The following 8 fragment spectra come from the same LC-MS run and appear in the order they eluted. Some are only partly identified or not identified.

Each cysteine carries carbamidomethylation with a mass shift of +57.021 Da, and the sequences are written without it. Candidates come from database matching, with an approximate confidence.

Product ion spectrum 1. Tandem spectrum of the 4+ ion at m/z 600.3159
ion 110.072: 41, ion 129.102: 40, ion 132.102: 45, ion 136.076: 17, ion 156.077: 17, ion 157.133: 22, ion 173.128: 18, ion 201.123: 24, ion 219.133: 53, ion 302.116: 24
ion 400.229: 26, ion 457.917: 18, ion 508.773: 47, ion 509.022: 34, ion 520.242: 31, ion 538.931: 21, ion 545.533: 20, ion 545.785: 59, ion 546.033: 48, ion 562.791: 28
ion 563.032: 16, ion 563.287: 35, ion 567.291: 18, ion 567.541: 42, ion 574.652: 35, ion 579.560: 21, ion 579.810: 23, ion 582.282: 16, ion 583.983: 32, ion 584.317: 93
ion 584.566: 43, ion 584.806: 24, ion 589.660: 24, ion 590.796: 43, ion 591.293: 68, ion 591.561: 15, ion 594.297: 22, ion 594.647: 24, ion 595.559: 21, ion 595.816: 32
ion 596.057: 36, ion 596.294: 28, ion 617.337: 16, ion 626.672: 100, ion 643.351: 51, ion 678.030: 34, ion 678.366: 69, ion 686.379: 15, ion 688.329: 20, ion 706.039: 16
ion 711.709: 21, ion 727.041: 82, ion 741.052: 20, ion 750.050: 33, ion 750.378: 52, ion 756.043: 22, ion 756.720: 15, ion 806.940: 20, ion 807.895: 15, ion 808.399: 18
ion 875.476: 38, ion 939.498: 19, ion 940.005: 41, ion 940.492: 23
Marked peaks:
132.102,y1 +L
219.133,y2 +S
520.242,y5 +PGM(ox)
400.229,b3 +RKD
643.351,b5 +KD
686.379,b11²⁺
457.917,b11³⁺
806.940,b14²⁺ +IGA
875.476,b15²⁺ +H
583.983,b15³⁺
939.498,b16²⁺ +Q
626.672,b16³⁺
678.030,b18³⁺ +PG
727.041,b19³⁺ +M(ox)
756.043,b20³⁺ +S
201.123,y2-H2O
595.559,prec-H2O⁴⁺
595.816,prec-NH3⁴⁺
302.116,int(PGM(ox))
110.072,imm. H
584.317,b15³⁺+i
678.366,b18³⁺+i
940.005,b16²⁺+i
Proposed sequence: RKDKDKKNRSDIGAHQPGM(ox)SL via the M+1 peak
P(correct): 0.75
Competing matches: RKDKDKKNRSDIGAHQP(ox)GMSL via the M+1 peak - 0.15
The peaks do not settle the modification site.
Source protein: Septin-8 (SEPTIN8, Q92599) | Protein positions: 422-442 | Taxon: Homo sapiens

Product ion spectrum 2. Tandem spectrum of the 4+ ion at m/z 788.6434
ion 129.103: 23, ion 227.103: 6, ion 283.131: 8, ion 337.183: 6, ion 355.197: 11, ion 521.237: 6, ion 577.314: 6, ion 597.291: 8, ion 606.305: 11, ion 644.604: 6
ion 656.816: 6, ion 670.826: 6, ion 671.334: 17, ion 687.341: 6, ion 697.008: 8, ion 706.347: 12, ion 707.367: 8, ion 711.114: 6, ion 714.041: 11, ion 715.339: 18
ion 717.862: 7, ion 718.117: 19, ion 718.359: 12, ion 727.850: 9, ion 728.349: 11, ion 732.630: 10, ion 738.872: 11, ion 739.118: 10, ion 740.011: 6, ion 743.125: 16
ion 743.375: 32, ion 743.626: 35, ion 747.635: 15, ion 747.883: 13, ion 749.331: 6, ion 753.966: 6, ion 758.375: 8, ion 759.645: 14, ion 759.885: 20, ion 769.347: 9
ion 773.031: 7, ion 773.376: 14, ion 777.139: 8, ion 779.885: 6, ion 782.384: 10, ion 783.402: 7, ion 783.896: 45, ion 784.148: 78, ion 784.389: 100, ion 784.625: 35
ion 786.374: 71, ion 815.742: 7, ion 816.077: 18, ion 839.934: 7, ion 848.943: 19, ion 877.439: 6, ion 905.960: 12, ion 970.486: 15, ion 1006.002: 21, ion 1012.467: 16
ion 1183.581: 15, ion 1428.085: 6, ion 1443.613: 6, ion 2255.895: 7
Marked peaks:
283.131,y2 +TY
521.237,y4 +TH
706.347,y6 +GK
848.943,y16²⁺
905.960,y17²⁺ +N
970.486,y18²⁺ +E
1006.002,y19²⁺ +A
715.339,b7
786.374,b8 +A
1012.467,b10 +PE
606.305,b12²⁺ +KA
670.826,b13²⁺ +E
727.850,b14²⁺ +N
697.008,b21³⁺
740.011,b22³⁺ +E
773.031,b23³⁺ +V
815.742,b24³⁺ +K
877.439,b26³⁺ +GK
839.934,y16-H2O²⁺
769.347,b8-NH3
597.291,b12-H2O²⁺
687.341,a7
758.375,a8
783.896,prec-H2O⁴⁺
784.148,prec-NH3⁴⁺
227.103,int(PE)
355.197,int(PEK)
728.349,b14²⁺+i
816.077,b24³⁺+i
Proposed sequence: DRDVASAAPEKAENPAGHGSKEVKGKTHTY via the M+1 peak
P(correct): 0.90
Matched intensity: 47% | Backbone bonds with an ion: 13 of 29 | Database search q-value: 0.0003 | Source protein: Polymerase delta-interacting protein 2 (POLDIP2, Q9Y2S7) | Protein positions: 104-133 | Taxon: Homo sapiens | Stretches of unproven order: D1-A7, P9-E10, P15-K21, G25-K26, T27-H28, T29-Y30

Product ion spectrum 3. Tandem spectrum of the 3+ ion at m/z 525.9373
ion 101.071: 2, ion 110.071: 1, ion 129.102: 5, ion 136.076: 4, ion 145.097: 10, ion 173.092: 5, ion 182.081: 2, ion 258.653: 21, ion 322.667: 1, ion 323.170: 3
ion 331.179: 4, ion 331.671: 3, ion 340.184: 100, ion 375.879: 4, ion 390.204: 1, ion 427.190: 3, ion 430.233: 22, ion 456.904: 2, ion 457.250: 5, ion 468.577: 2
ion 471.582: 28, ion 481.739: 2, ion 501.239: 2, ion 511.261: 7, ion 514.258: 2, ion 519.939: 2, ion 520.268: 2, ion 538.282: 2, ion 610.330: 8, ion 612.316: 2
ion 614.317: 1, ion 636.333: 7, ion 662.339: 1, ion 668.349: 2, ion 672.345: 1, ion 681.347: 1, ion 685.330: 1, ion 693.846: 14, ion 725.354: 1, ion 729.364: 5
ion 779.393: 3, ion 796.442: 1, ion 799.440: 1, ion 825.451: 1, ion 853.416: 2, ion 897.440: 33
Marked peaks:
182.081,y1 +Y
340.184,y5²⁺
481.739,y8²⁺ +PAD
538.282,y9²⁺ +L
430.233,y11³⁺ +GR
468.577,y12³⁺ +D
173.092,b2 +TA
501.239,b5 +DGR
614.317,b6 +L
897.440,b9 +PAD
662.339,y5-NH3
331.671,y5-NH3²⁺
636.333,y11-NH3²⁺
693.846,y12-NH3²⁺
729.364,y13-NH3²⁺
145.097,a2
101.071,imm. Q
136.076,imm. Y
Proposed sequence: TADGRLPADQRRGY
P(correct): 0.90
Matched intensity: 65% | Backbone bonds with an ion: 6 of 13 | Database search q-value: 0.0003 | Source protein: Mitochondrial 2-oxoglutarate/malate carrier protein (SLC25A11, Q02978) | Protein positions: 148-161 | Taxon: Homo sapiens | Termini: one end was not made by the enzyme | Stretches of unproven order: T1-A2, G4-R5, P7-D9, Q10-G13

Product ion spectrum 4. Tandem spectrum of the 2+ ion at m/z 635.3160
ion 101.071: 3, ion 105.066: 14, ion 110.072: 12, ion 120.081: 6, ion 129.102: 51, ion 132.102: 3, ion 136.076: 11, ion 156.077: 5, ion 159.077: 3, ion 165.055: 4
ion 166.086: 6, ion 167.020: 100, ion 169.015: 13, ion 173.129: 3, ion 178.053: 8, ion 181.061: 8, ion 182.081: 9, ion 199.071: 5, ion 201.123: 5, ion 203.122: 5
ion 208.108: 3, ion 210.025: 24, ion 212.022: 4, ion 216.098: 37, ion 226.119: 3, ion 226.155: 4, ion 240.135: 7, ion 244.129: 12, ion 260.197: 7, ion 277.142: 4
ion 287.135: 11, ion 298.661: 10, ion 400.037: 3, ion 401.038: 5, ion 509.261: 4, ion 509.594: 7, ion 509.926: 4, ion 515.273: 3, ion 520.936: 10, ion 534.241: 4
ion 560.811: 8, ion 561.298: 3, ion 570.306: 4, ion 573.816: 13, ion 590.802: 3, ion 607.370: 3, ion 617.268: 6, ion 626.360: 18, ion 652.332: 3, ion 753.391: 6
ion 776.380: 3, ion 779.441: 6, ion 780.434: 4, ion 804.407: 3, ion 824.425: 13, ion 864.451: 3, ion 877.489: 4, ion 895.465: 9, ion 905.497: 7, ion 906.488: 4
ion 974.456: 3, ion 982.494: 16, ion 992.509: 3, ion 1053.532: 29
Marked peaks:
182.081,y1 +Y
753.391,y6
824.425,y7 +A
895.465,y8 +A
982.494,y9 +S
1053.532,y10 +A
216.098,b2 +SQ
287.135,b3 +A
974.456,b10
199.071,b2-NH3
226.119,int(AAT-H2O)
244.129,int(AAT)
101.071,imm. Q
136.076,imm. Y
Proposed sequence: SQASAATRNSLY via the M+1 peak
P(correct): 0.99
Matched intensity: 27% | Backbone bonds with an ion: 7 of 11 | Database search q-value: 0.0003 | Source protein: RNA-binding protein 4B (RBM4B, Q9BQ04) | Protein positions: 329-340 | Taxon: Homo sapiens | Stretches of unproven order: S1-Q2, T7-S10

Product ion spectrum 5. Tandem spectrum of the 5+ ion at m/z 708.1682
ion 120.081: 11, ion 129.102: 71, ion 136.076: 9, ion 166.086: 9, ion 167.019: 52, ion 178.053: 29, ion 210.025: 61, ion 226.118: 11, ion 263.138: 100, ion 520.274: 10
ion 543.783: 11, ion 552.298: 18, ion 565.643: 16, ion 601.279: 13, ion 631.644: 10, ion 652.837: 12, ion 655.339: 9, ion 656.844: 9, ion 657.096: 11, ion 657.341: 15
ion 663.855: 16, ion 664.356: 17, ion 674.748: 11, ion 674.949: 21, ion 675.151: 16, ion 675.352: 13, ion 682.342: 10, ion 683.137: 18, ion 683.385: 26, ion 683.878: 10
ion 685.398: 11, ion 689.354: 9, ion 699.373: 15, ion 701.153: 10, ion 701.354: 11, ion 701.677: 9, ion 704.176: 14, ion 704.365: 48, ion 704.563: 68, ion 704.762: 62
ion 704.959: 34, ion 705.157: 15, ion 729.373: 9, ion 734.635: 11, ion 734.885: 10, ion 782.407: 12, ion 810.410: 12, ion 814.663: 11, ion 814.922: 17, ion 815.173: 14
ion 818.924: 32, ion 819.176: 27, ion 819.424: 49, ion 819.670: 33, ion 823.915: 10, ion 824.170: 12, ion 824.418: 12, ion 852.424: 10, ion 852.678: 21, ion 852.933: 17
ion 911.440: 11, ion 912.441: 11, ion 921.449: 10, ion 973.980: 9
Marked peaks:
166.086,y1 +F
263.138,y2 +P
782.407,y6
911.440,y7 +E
520.274,y8²⁺ +K
565.643,y14³⁺
601.279,b5
729.373,b6 +K
663.855,b11²⁺
226.118,b2-H2O
655.339,b11-NH3²⁺
912.441,b16-NH3²⁺
704.176,prec-H2O⁵⁺
704.365,prec-NH3⁵⁺
120.081,imm. F
136.076,imm. Y
664.356,b11²⁺+i
704.563,prec-NH3⁵⁺+i
704.762,prec-NH3⁵⁺+2i
704.959,prec-NH3⁵⁺+3i
Proposed sequence: KDLEDKKVNQQPNTSDKKSSPQKEVKYEPF via the M+2 peak
P(correct): 0.85
Matched intensity: 37% | Backbone bonds with an ion: 9 of 29 | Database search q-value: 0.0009 | Source protein: Ubiquitin carboxyl-terminal hydrolase 14 (USP14, P54578) | Protein positions: 375-404 | Taxon: Homo sapiens | Stretches of unproven order: K1-D5, K7-Q11, P12-D16, K17-Q22, V25-E28

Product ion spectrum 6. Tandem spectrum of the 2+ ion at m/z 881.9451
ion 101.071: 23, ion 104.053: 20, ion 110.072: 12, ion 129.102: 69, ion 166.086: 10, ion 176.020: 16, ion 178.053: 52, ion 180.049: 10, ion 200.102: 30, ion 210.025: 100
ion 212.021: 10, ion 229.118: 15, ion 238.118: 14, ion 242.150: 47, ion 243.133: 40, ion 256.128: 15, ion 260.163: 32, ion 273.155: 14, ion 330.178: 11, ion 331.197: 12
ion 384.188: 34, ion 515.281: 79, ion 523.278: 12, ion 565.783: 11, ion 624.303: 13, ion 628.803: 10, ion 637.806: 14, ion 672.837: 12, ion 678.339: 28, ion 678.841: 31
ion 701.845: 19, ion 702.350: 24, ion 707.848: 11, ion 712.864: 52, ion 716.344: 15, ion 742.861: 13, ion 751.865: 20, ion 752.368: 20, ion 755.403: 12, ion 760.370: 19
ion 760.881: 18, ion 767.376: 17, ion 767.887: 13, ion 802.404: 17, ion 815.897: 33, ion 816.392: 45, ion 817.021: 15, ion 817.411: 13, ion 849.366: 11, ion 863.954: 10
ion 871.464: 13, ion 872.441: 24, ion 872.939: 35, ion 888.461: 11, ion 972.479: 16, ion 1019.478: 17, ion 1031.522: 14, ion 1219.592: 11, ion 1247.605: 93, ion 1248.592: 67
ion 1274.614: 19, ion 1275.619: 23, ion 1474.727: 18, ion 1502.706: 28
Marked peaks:
260.163,y2 +QL
331.197,y3 +A
515.281,y5 +PS
802.404,y8 +ASE
1274.614,y12
767.376,y14²⁺ +MK
229.118,b2 +LD
1031.522,b9
1247.605,b11 +SE
624.303,b11²⁺
672.837,b12²⁺ +P
716.344,b13²⁺ +S
1502.706,b14 +A
751.865,b14²⁺
815.897,b15²⁺ +Q
242.150,y2-H2O
243.133,y2-NH3
628.803,y12-H2O²⁺
816.392,y15-NH3²⁺
707.848,b13-NH3²⁺
742.861,b14-H2O²⁺
1474.727,a14
872.441,prec-H2O²⁺
872.939,prec-NH3²⁺
238.118,int(PSA-H2O)
256.128,int(PSA)
384.188,int(PSAQ)
101.071,imm. Q
104.053,imm. M
752.368,b14²⁺+i
1275.619,y12+i
Proposed sequence: LDMKNTRTASEPSAQL via the M+1 peak
P(correct): 0.99
Matched intensity: 51% | Backbone bonds with an ion: 9 of 15 | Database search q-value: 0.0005 | Source protein: Exocyst complex component 4 (EXOC4, Q96A65) | Protein positions: 401-416 | Taxon: Homo sapiens | Stretches of unproven order: L1-D2, M3-K4, N5-T8, S10-E11

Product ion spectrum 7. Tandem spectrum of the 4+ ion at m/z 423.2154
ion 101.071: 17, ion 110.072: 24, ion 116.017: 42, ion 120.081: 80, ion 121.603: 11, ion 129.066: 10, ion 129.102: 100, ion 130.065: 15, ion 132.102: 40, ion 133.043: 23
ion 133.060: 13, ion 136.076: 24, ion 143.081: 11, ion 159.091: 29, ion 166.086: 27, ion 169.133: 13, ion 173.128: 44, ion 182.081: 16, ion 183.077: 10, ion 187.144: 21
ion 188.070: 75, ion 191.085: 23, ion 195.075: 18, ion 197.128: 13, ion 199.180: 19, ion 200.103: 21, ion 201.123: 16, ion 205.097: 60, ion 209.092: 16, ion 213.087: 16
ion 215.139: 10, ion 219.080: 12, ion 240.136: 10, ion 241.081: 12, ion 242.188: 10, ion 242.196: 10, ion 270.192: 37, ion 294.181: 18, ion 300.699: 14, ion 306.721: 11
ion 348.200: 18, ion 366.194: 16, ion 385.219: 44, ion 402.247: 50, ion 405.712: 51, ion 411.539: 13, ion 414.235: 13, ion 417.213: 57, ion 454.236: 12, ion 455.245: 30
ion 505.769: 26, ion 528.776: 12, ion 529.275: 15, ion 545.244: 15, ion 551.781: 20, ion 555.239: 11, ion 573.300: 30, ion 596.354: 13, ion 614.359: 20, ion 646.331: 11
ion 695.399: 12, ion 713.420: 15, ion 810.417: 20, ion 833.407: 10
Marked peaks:
205.097,y1 +W
833.407,y6
417.213,y6²⁺
573.300,y9²⁺ +AQL
270.192,b2 +RL
385.219,b3 +D
545.244,b4 +C
528.776,y8-H2O²⁺
242.196,a2
101.071,imm. Q
133.043,imm. C(cam)
159.091,imm. W
529.275,y8-H2O²⁺+i
Proposed sequence: RLDCAQLKEKN(deam)QW
P(correct): 0.60
Competing matches: RLDCAQLKEKNQ(deam)W - 0.20
The peaks do not settle the modification site.

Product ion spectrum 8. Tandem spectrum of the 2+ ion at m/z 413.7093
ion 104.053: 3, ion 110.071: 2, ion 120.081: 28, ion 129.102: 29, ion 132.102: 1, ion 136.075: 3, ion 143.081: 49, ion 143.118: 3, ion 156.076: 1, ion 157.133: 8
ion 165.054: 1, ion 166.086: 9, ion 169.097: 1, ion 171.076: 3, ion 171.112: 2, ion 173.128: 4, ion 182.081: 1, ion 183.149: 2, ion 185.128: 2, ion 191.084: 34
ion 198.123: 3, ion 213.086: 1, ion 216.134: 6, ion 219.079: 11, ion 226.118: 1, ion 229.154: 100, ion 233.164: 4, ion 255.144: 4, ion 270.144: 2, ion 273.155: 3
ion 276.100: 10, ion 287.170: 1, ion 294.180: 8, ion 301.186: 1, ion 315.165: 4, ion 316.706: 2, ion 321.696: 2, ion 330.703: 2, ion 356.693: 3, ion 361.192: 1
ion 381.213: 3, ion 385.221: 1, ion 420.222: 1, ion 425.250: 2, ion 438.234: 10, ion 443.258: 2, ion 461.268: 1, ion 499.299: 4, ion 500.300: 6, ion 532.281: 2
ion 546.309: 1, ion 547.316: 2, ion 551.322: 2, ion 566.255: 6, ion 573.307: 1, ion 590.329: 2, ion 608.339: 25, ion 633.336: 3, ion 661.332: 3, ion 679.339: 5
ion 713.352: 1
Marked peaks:
166.086,y1 +F
294.180,y2 +K
381.213,y3 +S
438.234,y4 +G
551.322,y5 +L
608.339,y6 +G
219.079,b2 +SM
276.100,b3 +G
661.332,b7
420.222,y4-H2O
590.329,y6-H2O
361.192,y7-H2O²⁺
191.084,a2
633.336,a7
255.144,int(GSK-H2O)
273.155,int(GSK)
315.165,int(GLGS)
104.053,imm. M
120.081,imm. F
Proposed sequence: SMGLGSKF
P(correct): 0.99
Matched intensity: 37% | Backbone bonds with an ion: 6 of 7 | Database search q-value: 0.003 | Source protein: Pyruvate carboxylase, mitochondrial (PC, P11498) | Protein positions: 880-887 | Taxon: Homo sapiens | Termini: one end was not made by the enzyme | Stretches of unproven order: S1-M2

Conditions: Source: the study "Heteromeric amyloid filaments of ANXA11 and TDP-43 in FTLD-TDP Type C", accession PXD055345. Organism(s): Homo sapiens. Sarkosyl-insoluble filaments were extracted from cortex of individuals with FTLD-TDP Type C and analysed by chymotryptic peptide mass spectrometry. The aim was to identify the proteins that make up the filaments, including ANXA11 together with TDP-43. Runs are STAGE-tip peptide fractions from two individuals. Conditions of this sample: material: prefrontal cortex, sarkosyl-insoluble filament extract; clinical group: FTLD-TDP type C; extract: sarkosyl-insoluble, chymotrypsin digest; fraction: 2. Protease: chymotrypsin. The peptide ions were fragmented by HCD; the mass spectrometer was Q Exactive Plus.